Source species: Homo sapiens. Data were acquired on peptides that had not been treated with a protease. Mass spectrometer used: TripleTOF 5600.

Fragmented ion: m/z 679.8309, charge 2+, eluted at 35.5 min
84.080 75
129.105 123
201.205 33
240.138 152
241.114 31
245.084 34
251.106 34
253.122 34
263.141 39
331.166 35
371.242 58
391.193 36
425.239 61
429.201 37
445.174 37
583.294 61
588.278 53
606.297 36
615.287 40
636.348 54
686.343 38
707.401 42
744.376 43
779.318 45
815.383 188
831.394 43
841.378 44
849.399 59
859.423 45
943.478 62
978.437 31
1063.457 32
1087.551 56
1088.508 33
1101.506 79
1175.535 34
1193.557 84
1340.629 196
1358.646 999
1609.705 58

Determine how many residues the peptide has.
A total of 11 residues.

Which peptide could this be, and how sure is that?
KEIEDAEKYSF, near certain

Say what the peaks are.
imm(K-NH3) (84.08), b2-H2O (240.14), b2-NH3 (241.11), y2 (253.12), internal-IEDA (429.20), b10-H2O²⁺ (588.28), b5 (615.29), b6 (686.34), b7 (815.38), y7-H2O (841.38), b8 (943.48), b9-H2O (1088.51), y9 (1101.51), b10-H2O (1175.54), b10 (1193.56), prec (1358.65)

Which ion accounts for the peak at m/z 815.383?
The annotation at m/z 815.383 is b7, which stands for the first 7 residues (KEIEDAE), charge 1+.

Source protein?
S-adenosylhomocysteine hydrolase-like protein 1 (AHCYL1, O43865), residues 20 to 30.

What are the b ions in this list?
b5, b6, b7, b8 and b10.

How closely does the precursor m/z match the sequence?
Theoretical m/z 679.8274; mass error +5.2 ppm.